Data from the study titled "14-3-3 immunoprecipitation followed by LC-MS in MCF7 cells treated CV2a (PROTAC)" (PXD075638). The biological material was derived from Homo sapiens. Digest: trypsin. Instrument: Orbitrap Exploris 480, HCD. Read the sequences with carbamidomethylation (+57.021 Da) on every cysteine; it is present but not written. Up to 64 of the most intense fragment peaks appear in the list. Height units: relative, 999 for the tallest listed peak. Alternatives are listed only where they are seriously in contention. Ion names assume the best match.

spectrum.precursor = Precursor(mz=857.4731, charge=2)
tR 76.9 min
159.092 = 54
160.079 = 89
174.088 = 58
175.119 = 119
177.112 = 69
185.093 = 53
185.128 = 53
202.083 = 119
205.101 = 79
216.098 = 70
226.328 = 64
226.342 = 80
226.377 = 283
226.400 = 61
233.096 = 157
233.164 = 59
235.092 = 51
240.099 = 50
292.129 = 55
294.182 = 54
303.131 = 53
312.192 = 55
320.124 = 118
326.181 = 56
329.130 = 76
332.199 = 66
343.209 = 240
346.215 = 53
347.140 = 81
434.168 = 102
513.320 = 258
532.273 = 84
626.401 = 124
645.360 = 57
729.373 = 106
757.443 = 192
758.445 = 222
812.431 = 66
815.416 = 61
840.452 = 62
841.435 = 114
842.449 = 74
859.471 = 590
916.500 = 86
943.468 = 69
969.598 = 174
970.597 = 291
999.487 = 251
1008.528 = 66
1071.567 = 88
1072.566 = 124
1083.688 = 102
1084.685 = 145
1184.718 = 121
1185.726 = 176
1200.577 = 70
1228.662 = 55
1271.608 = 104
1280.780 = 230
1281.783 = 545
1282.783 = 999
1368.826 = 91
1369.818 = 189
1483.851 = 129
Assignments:
m/z 175.12: y1
m/z 205.10: a2
m/z 233.10: b2
m/z 294.18: internal PTL-18
m/z 303.13: internal TNS
m/z 312.19: internal PTL
m/z 326.18: y3-17
m/z 329.13: b3-18
m/z 343.21: y3
m/z 347.14: b3
m/z 434.17: b4
m/z 513.32: y5
m/z 626.40: y6
m/z 757.44: y7
m/z 969.60: y9
m/z 1280.78: y12
Peptide candidates: {"MTNSPTLIVMIGLPAR": "99%"}
Modifications: none; Molecular formula: C75H132N20O21S2; Precursor mass error: -0.1 ppm; Explained intensity: 24%; Source protein: 6-phosphofructo-2-kinase/fructose-2,6-bisphosphatase 2 (PFKFB2, O60825); Taxon: Homo sapiens; Termini: one end was not made by the enzyme; Residues the ladder does not order: M1-T2, P5-L7, I8-V9, G12-L13, P14-A15